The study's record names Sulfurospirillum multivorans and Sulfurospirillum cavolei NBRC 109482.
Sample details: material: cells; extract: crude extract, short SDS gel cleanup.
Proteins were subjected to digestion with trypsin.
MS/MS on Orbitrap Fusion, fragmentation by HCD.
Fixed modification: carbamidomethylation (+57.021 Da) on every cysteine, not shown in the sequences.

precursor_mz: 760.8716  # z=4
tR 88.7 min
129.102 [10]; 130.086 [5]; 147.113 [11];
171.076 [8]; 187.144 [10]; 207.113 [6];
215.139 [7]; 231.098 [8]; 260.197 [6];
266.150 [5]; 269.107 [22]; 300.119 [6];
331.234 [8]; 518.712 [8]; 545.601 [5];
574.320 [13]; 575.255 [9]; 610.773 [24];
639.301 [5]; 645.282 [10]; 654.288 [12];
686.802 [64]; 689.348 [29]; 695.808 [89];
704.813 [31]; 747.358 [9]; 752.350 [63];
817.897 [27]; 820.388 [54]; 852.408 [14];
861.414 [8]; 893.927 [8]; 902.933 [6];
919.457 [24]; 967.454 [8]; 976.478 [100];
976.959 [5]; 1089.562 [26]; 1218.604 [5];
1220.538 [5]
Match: MHSLDEAHDIASTILSTEIGVMDNEALK, very strong, 99%
Elemental formula: C128H210N34O47S2 | Share of listed intensity explained: 85% | Cleavages seen: 18 of 27 | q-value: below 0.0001 | From protein: S-ribosylhomocysteine lyase (luxS, A0AA86AN91) | Position in protein: 133-160 | Organism: Sulfurospirillum multivorans | Precursor neutral mass: 3039.457 Da | Residues the ladder does not order: M1-H2, S3-D9, N24-E25
Matched peaks:
129.102 [10] (y1-H2O); 130.086 [5] (y1-NH3); 147.113 [11] (y1);
171.076 [8] (?); 187.144 [10] (internal-TI-CO); 207.113 [6] (?);
215.139 [7] (internal-TI); 231.098 [8] (internal-TE); 260.197 [6] (y2);
266.150 [5] (?); 269.107 [22] (b2); 300.119 [6] (?);
331.234 [8] (y3); 518.712 [8] (b9++); 545.601 [5] (b15+++);
574.320 [13] (y5); 575.255 [9] (b10++); 610.773 [24] (b11++);
639.301 [5] (?); 645.282 [10] (b12-H2O++); 654.288 [12] (b12++);
686.802 [64] (?); 689.348 [29] (y6); 695.808 [89] (b13-H2O++);
704.813 [31] (b13++); 747.358 [9] (?); 752.350 [63] (b14-H2O++);
817.897 [27] (b15++); 820.388 [54] (y7); 852.408 [14] (b16-H2O++);
861.414 [8] (b16++); 893.927 [8] (?); 902.933 [6] (b17-H2O++);
919.457 [24] (y8); 967.454 [8] (b18-H2O++); 976.478 [100] (y9);
976.959 [5] (?); 1089.562 [26] (y10); 1218.604 [5] (y11);
1220.538 [5] (b11)